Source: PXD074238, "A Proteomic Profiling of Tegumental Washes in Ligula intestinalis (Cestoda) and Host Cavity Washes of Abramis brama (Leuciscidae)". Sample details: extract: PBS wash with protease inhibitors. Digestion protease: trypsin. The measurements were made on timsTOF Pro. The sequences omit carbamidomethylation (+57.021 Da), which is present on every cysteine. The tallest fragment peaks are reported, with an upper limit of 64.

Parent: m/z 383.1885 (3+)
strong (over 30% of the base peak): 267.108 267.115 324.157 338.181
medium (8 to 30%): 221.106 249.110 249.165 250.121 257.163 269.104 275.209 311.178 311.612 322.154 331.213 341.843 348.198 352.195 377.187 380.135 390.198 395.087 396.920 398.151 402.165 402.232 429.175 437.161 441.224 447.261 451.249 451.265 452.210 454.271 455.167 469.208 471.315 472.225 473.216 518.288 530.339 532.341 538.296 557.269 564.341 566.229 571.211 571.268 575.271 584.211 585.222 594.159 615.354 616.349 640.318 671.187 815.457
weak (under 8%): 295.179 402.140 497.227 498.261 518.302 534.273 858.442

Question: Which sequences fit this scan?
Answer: EHMGEILYR
Conf.: 99%

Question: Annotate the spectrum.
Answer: 338.181 [y_2]; 451.265 [y_3]; 564.341 [y_4]; 441.224 [y_7(2+)]; 267.108 [b_2]; 398.151 [b_3]; 455.167 [b_4]; 584.211 [b_5]; 380.135 [b_3-H2O]; 437.161 [b_4-H2O]; 377.187 [p-H2O(3+)]

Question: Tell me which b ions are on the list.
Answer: b2, b3, b4 and b5.